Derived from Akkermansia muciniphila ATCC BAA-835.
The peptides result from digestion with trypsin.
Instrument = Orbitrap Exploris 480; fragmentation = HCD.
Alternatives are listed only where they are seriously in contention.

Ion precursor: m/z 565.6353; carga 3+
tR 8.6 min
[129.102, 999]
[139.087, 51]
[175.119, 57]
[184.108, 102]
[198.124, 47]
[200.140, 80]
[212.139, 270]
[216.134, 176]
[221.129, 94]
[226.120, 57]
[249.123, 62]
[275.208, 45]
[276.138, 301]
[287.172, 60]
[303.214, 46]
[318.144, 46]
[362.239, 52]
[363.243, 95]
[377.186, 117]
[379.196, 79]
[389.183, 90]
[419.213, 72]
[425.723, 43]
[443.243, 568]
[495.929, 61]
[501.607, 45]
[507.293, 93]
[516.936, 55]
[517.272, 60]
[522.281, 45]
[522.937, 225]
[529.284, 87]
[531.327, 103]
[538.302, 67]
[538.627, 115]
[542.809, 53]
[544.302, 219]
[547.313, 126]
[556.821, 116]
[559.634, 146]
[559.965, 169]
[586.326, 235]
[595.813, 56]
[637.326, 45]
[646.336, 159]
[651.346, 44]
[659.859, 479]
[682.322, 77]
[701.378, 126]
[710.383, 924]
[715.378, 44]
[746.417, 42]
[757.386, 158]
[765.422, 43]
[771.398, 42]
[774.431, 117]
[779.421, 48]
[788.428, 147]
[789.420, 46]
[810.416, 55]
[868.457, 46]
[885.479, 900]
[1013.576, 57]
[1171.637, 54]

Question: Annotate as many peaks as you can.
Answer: 129.102 -> y(1)-H2O | 198.124 -> int PQ-CO | 200.140 -> int AK | 212.139 -> b(2)-CH4SO | 221.129 -> int TF-CO | 226.120 -> int PQ | 249.123 -> int TF | 276.138 -> b(2) | 287.172 -> int SAK | 303.214 -> y(2) | 377.186 -> b(3) | 443.243 -> y(7)^2 | 507.293 -> y(8)^2 | 531.327 -> y(4) | 542.809 -> y(9)^2 | 544.302 -> prec-CH4SO^3 | 559.634 -> prec-H2O^3 | 559.965 -> prec-NH3^3 | 586.326 -> y(10)^2 | 651.346 -> y(11)-NH3^2 | 659.859 -> y(11)^2 | 682.322 -> b(6) | 701.378 -> y(12)-H2O^2 | 710.383 -> y(12)^2 | 746.417 -> b(7)-CH4SO | 765.422 -> y(13)-H2O^2 | 771.398 -> y(6)-NH3 | 774.431 -> y(13)^2 | 788.428 -> y(6) | 810.416 -> b(7) | 868.457 -> y(7)-NH3 | 885.479 -> y(7) | 1013.576 -> y(8) | 1171.637 -> y(10)

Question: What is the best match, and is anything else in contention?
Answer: M[Oxidation]KTFSAKPQEVERK, 99%

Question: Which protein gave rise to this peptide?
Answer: Large ribosomal subunit protein uL13 (rplM, B2URH4), residues 1 to 14.